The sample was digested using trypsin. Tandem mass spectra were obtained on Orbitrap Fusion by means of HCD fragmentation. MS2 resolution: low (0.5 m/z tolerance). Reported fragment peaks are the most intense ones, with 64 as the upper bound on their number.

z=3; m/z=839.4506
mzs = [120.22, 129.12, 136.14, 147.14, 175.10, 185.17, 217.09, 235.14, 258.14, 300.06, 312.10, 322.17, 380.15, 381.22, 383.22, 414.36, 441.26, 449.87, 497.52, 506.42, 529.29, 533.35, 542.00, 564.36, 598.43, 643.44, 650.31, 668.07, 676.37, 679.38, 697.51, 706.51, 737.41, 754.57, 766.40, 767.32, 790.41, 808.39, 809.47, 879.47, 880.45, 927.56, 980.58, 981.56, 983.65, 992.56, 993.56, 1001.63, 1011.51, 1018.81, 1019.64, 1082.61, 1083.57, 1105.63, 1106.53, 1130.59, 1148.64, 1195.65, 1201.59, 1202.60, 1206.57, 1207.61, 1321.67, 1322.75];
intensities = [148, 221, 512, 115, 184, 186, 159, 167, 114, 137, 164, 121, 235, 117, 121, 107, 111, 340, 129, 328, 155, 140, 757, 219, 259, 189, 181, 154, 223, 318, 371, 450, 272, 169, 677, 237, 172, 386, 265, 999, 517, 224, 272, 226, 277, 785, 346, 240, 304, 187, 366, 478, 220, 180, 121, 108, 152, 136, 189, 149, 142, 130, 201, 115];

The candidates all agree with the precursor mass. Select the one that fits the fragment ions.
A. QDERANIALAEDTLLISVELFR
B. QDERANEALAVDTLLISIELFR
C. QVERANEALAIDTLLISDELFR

(C)
Ion matches (b and y): 12 for A, 4 for B and 21 for C.

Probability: 0.99
Fragment ions: 120.22: imm. F, 175.10: y1, 322.17: y2, 414.36: b7 2+, 449.87: b8 2+, 506.42: b9 2+, 542.00: b10 2+, 564.36: y4, 598.43: b11 2+, 679.38: y5, 697.51: b13-H2O 2+, 706.51: b13 2+, 766.40: y6, 767.32: y6 isotope, 879.47: y7, 880.45: y7 isotope, 992.56: y8, 993.56: y8 isotope, 1011.51: b9, 1082.61: b10, 1083.57: b10 isotope, 1105.63: y9, 1106.53: y9 isotope, 1195.65: b11, 1206.57: y10, 1207.61: y10 isotope, 1321.67: y11, 1322.75: y11 isotope